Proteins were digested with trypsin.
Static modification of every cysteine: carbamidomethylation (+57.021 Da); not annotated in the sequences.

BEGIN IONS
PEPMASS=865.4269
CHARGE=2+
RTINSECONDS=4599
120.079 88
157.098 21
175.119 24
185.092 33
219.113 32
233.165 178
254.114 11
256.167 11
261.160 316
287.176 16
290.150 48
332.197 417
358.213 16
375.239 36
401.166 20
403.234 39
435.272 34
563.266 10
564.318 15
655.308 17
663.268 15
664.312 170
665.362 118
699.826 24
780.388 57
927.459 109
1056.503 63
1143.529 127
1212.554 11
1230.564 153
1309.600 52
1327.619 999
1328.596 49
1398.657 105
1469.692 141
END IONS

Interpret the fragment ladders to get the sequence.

The neutral mass of the precursor (m/z 865.4269, 2+) is 1728.839 Da.

The y-ion series, read from the C-terminus, with a start of 19.018 (water plus a proton):
y1 175.119: +156.101 = R
y3 435.272: +260.153 = a mass that would fit F + L/I
y4 564.318: +129.046 = E
y5 665.362: +101.044 = T
y6 780.388: +115.026 = D
y7 927.459: +147.071 = F
y8 1056.503: +129.044 = E
y9 1143.529: +87.026 = S
y10 1230.564: +87.035 = S
y11 1327.619: +97.055 = P
y12 1398.657: +71.038 = A
y13 1469.692: +71.035 = A
Spacing between the final y ion and MH+: 260.15 = a mass that would fit F + L/I

b ions in order from the N-terminus, measured from a proton (1.007):
b2 261.160: +260.153 = a mass that would fit F + L/I
b3 332.197: +71.037 = A
b4 403.234: +71.037 = A

Result: [260.153]AAPSSEFDTE[260.153]R, incomplete where a mass is shown.

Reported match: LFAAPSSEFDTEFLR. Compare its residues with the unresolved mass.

260.153: LF, 260.152 by calculation
260.153: FL, 260.152 by calculation
Whole peptide: calculated 1728.836 Da, measured 1728.839.

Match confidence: secure
Annotation:
120.08 immonium F
157.10 PS-CO internal
175.12 y1
185.09 PS internal
219.11 FA internal
233.17 a2
261.16 b2
290.15 FAA internal
332.20 b3
375.24 a4
401.17 PSSE internal
403.23 b4
435.27 y3
563.27 y9-H2O++
564.32 y4
655.31 y11-H2O++
664.31 y11++
665.36 y5
699.83 y12++
780.39 y6
927.46 y7
1056.50 y8
1143.53 y9
1212.55 y10-H2O
1230.56 y10
1309.60 y11-H2O
1327.62 y11
1398.66 y12
1469.69 y13